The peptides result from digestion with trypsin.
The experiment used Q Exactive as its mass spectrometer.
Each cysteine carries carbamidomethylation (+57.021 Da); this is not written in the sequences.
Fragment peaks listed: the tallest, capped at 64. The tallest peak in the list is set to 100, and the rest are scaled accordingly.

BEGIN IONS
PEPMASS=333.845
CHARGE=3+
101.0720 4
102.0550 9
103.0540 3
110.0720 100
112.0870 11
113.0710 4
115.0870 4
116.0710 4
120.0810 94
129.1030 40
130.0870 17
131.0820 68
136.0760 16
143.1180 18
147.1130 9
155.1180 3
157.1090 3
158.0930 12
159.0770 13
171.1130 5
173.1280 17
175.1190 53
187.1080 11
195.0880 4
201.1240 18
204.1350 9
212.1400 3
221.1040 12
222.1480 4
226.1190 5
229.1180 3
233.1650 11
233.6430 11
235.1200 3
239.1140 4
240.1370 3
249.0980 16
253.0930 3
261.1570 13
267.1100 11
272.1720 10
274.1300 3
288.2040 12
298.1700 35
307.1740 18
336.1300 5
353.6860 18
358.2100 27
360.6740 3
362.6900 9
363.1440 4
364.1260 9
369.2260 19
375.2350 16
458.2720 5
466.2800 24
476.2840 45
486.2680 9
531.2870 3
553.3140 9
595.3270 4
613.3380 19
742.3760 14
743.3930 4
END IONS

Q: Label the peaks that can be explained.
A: 175.12 [y1 +R], 288.20 [y2 +L], 375.24 [y3 +S], 476.28 [y4 +T], 613.34 [y5 +H], 307.17 [y5^2], 742.38 [y6 +E], 159.08 [b2 +SA], 157.11 [y1-18], 158.09 [y1-17], 358.21 [y3-17], 458.27 [y4-18], 595.33 [y5-18], 298.17 [y5-18^2], 362.69 [y6-18^2], 240.14 [b3-18], 131.08 [a2], 143.12 [int(AV-28)], 171.11 [int(AV)], 173.13 [int(SL-28)], 201.12 [int(SL)], 221.10 [int(HT-18)], 229.12 [int(VE)], 239.11 [int(HT)], 249.10 [int(EH-18)], 267.11 [int(EH)], 102.06 [imm(E)], 110.07 [imm(H)], 112.09 [imm(R-17)]

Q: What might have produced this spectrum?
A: SAVEHTSLR
Conf.: 99%

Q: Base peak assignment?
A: The signal at m/z 110.0720 corresponds to imm(H), namely the immonium ion of histidine.

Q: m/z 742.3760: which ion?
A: The peak at m/z 742.3760 comes from y6, that is, the last 6 residues (EHTSLR), charge 1+.

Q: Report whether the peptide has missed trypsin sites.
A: None.